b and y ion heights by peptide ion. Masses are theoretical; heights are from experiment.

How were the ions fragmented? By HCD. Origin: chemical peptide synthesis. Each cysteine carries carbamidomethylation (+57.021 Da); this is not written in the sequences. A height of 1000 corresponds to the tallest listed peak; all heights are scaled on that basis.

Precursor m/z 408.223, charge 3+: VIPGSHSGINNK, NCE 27
147.113 / 40 (y1)
213.160 / 140 (b2)
261.156 / 40 (y2)
375.199 / 40 (y3)
385.201 / 40 (y7++)
428.717 / 50 (y8++)
457.228 / 140 (y9++)
505.754 / 1000 (y10++)
545.304 / 70 (y5)
632.336 / 110 (y6)
769.395 / 30 (y7)
856.427 / 20 (y8)
913.449 / 40 (y9)

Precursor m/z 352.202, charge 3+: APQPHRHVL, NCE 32
132.102 / 70 (y1)
169.097 / 40 (b2)
231.170 / 60 (y2)
297.156 / 30 (b3)
331.198 / 170 (y5++)
368.229 / 60 (y3)
379.725 / 390 (y6++)
492.280 / 30 (y8++)
524.330 / 170 (y4)
661.389 / 290 (y5)
758.442 / 1000 (y6)
886.501 / 30 (y7)

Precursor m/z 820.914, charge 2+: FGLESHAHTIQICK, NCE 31
147.113 / 140 (y1)
205.097 / 100 (b2)
307.143 / 1000 (y2)
318.181 / 100 (b3)
420.228 / 390 (y3)
490.733 / 190 (b9++)
547.275 / 150 (b10++)
548.286 / 210 (y4)
554.290 / 100 (y9++)
597.806 / 160 (y10++)
611.304 / 720 (b11++)
661.370 / 90 (y5)
662.327 / 110 (y11++)
667.846 / 130 (b12++)
671.315 / 150 (b6)
718.869 / 150 (y12++)
742.352 / 200 (b7)
747.380 / 170 (y13++)
747.862 / 110 (b13++)
762.418 / 140 (y6)
879.411 / 200 (b8)
899.477 / 300 (y7)
970.514 / 260 (y8)
980.458 / 240 (b9)
1093.542 / 220 (b10)
1107.573 / 160 (y9)
1194.605 / 210 (y10)
1221.601 / 480 (b11)
1323.647 / 70 (y11)
1334.685 / 220 (b12)

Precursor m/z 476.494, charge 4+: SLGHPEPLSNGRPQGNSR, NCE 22
201.123 / 100 (b2)
311.153 / 50 (b6++)
358.180 / 60 (y10+++)
359.680 / 210 (b7++)
395.204 / 40 (b4)
416.222 / 80 (b8++)
428.225 / 200 (y12+++)
436.228 / 90 (y8++)
459.738 / 60 (b9++)
471.239 / 10 (y13+++)
493.250 / 250 (y9++)
503.590 / 70 (y14+++)
536.766 / 1000 (y10++)
568.284 / 760 (y16+++)
593.308 / 110 (y11++)
605.978 / 70 (y17+++)
621.299 / 110 (b6)
641.834 / 130 (y12++)
658.327 / 20 (y6)
718.352 / 80 (b7)
754.882 / 180 (y14++)
831.436 / 50 (b8)

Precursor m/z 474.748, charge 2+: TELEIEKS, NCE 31
231.098 / 1000 (b2)
234.145 / 446 (y2)
344.182 / 96 (b3)
363.187 / 205 (y3)
473.224 / 84 (b4)
476.271 / 313 (y4)
605.314 / 301 (y5)
718.398 / 554 (y6)
847.441 / 72 (y7)

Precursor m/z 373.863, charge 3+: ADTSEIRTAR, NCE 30
175.119 / 120 (y1)
187.071 / 90 (b2)
246.156 / 20 (y2)
252.156 / 10 (y4++)
308.698 / 250 (y5++)
347.204 / 50 (y3)
373.219 / 70 (y6++)
416.735 / 260 (y7++)
467.259 / 1000 (y8++)
524.773 / 530 (y9++)

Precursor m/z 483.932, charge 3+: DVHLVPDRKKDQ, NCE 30
147.076 / 517 (y1)
215.103 / 103 (b2)
262.103 / 103 (y2)
337.701 / 379 (y5++)
352.162 / 689 (b3)
443.741 / 896 (y7++)
465.246 / 276 (b4)
493.275 / 586 (y8++)
518.293 / 34 (y4)
549.817 / 1000 (y9++)
564.314 / 138 (b5)
594.846 / 69 (b10++)
618.346 / 862 (y10++)
652.359 / 138 (b11++)
661.367 / 172 (b6)
886.474 / 379 (y7)
985.543 / 103 (y8)

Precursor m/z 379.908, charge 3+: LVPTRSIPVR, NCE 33
175.119 / 220 (y1)
186.124 / 20 (y3++)
213.160 / 60 (b2)
274.187 / 20 (y2)
364.232 / 30 (y6++)
371.240 / 120 (y3)
414.756 / 110 (y7++)
432.769 / 10 (b8++)
463.283 / 1000 (y8++)
484.324 / 20 (y4)
512.817 / 40 (y9++)
571.356 / 70 (y5)

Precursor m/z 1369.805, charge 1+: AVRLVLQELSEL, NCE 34
171.113 / 240 (b2)
327.214 / 560 (b3)
440.298 / 200 (b4)
539.366 / 200 (b5)
652.450 / 280 (b6)
780.509 / 280 (b7)
909.552 / 1000 (b8)
1109.668 / 160 (b10)
1199.699 / 160 (y10)
1238.710 / 880 (b11)